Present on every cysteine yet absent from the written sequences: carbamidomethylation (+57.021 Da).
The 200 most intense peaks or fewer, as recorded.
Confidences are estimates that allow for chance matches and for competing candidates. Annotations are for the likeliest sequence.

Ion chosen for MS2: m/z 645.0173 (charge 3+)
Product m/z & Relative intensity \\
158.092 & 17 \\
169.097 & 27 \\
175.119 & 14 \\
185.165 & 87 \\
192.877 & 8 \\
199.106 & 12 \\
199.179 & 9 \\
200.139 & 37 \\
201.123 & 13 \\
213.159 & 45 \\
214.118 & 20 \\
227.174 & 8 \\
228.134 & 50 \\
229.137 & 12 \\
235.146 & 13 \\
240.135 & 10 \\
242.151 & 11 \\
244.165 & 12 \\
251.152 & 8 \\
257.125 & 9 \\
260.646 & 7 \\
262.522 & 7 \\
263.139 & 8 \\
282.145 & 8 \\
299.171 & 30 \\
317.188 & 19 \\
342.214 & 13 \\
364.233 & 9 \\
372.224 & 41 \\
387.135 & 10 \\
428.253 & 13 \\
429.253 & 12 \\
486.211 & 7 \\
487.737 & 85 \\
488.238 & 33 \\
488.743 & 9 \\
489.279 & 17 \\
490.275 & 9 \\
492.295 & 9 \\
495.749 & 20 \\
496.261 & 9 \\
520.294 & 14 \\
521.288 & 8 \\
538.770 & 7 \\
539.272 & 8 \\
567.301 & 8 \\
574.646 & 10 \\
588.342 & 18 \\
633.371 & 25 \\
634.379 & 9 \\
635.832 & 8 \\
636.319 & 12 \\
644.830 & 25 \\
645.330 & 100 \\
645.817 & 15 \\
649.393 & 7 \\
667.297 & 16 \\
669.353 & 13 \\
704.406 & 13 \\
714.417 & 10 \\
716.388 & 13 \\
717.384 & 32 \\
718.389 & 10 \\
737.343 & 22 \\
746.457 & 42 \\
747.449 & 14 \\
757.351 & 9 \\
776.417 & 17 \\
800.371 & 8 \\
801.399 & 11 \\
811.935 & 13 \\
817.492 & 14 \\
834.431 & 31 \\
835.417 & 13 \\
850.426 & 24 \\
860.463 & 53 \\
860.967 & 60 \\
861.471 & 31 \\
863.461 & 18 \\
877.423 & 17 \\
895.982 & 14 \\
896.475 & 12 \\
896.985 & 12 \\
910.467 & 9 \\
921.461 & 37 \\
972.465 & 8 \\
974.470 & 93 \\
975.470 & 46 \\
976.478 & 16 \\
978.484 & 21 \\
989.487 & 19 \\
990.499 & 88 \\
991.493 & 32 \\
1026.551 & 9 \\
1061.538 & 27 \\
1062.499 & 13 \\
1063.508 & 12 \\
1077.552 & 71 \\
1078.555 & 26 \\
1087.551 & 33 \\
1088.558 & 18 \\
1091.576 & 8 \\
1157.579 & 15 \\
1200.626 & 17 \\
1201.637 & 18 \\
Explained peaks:
175.12	y1 +R
489.28	y4 +QVS
588.34	y5 +V
717.38	y6 +E
877.42	y7 +C
974.47	y8 +P
487.74	y8^2
1087.55	y9 +L
1200.63	y10 +L
669.35	y11^2 +H
776.42	y13^2 +TL
811.94	y14^2 +A
860.46	y15^2 +P
895.98	y16^2 +A
214.12	b3 +AAA
158.09	y1-NH3
240.14	internal-AAP
364.23	internal-LHL
387.14	internal-PCE
633.37	internal-PATLHL
488.24	y8^2 M+1
488.74	y8^2 M+2
634.38	internal-PATLHL M+1
718.39	y6 M+1
860.97	y15^2 M+1
861.47	y15^2 M+2
975.47	y8 M+1
976.48	y8 M+2
1088.56	y9 M+1
1201.64	y10 M+1
Leading candidate: AAAPATLHLLPCEVQVSR (0.99)
Monoisotopic mass: 1932.0251 Da
Precursor mass error: +2.6 ppm
Share of listed intensity explained: 35%
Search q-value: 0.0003
Protein: Ribonuclease H2 subunit C isoform X1 (Rnaseh2c, A0A9J7JDW6)
Residues: 23-40
Protein's organism: Cricetulus griseus
Order not fixed by the main ion series: T6-L7, Q15-S17

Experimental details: The sample was prepared from Cricetulus griseus. The study asks how lowering culture temperature changes the proteome of a monoclonal antibody-producing CHO-K1 cell line. Shake-flask cultures were grown at 37 °C, and after 48 h some flasks were shifted to 31 °C while the others stayed at 37 °C. Cells were sampled for label-free LC-MS/MS proteomics. Sample conditions: strain: CHO-K1 (monoclonal antibody producing); material: cells; medium: SFM-II; treatment: temperature shift to 31 °C. The peptides result from digestion with trypsin. MS/MS on Orbitrap Eclipse, fragmentation by HCD.